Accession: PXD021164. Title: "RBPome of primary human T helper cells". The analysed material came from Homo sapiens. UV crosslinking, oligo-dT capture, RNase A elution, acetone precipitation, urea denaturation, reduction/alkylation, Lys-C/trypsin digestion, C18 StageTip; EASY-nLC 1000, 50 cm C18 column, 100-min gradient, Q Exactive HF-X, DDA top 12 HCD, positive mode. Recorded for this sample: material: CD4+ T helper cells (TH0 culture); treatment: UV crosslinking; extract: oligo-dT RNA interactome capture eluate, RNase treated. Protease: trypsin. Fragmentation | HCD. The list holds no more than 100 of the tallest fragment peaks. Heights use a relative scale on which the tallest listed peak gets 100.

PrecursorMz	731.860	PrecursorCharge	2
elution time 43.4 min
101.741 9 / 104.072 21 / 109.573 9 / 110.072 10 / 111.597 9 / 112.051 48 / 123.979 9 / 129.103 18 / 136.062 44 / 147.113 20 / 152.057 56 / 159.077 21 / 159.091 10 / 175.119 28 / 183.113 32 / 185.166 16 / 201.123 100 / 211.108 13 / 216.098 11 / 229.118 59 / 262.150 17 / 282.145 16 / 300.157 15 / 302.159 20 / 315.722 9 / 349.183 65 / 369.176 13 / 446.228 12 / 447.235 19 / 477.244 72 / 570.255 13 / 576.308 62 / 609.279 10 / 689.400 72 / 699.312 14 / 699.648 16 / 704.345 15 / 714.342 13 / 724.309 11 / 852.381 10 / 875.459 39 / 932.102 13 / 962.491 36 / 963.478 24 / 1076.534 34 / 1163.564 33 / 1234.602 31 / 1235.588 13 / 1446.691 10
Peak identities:
- y1 +R, 175.119
- y2 +S, 262.150
- y3 +S, 349.183
- y4 +Q, 477.244
- y5 +V, 576.308
- y6 +L, 689.400
- y7 +E(cam), 875.459
- y8 +S, 962.491
- y9 +N, 1076.534
- y10 +S, 1163.564
- y11 +A, 1234.602
- b2 +EV, 229.118
- b3 +A, 300.157
- b2-H2O, 211.108
- b3-H2O, 282.145
- b4-H2O, 369.176
- b6-H2O, 570.255
- a2, 201.123
- AS internal, 159.077
- QS internal, 216.098
Sequence: EVASNSE(cam)LVQSSR, probability 90%
Modified residues: carbamidomethylation on E7
Theoretical neutral mass: 1461.7060 Da
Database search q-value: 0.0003
Organism: Homo sapiens
Observed mass: 1461.705 Da